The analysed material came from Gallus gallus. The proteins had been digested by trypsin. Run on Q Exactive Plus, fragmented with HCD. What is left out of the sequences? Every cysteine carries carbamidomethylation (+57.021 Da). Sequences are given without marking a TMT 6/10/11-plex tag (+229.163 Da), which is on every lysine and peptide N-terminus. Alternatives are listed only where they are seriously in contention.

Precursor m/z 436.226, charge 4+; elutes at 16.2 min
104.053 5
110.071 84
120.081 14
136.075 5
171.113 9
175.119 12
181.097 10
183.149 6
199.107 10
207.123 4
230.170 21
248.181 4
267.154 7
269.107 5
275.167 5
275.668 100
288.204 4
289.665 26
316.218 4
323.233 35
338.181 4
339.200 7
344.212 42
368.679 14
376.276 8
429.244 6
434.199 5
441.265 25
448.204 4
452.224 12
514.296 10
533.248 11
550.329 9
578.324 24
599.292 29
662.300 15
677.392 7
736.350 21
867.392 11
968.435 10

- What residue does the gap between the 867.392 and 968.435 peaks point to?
  Observed difference: 101.043. Matching residue: threonine (T). Residue mass: 101.048.

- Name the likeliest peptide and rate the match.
  NPHVPTMHFNYR
Estimated confidence: 99%
Alternative assignments: none found

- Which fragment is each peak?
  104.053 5 Imm-M
110.071 84 Imm-H
120.081 14 Imm-F
136.075 5 Imm-Y
171.113 9 int(PT-28)
175.119 12 y1
181.097 10 int(PT-18)
183.149 6 n/a
199.107 10 int(PT)
207.123 4 n/a
230.170 21 whole tag
248.181 4 n/a
267.154 7 n/a
269.107 5 int(MH)
275.167 5 n/a
275.668 100 n/a
288.204 4 n/a
289.665 26 b3^2
316.218 4 a1
323.233 35 n/a
338.181 4 y2
339.200 7 b4^2
344.212 42 b1
368.679 14 y5^2
376.276 8 n/a
429.244 6 b6-18^2
434.199 5 y6^2
441.265 25 b2
448.204 4 n/a
452.224 12 y3
514.296 10 n/a
533.248 11 y8^2
550.329 9 a3
578.324 24 b3
599.292 29 y4
662.300 15 n/a
677.392 7 b4
736.350 21 y5
867.392 11 y6
968.435 10 y7

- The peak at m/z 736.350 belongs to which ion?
  The ion at m/z 736.350 is y5, corresponding to the last 5 residues (HFNYR), charge 1+.

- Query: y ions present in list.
  y1, y2, y3, y4, y5, y6, y7 and y8.

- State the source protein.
  Oxygen-dependent coproporphyrinogen-III oxidase, mitochondrial (CPOX, A0A8V0XKY4), residues 201 to 212.

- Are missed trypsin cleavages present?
  No missed sites.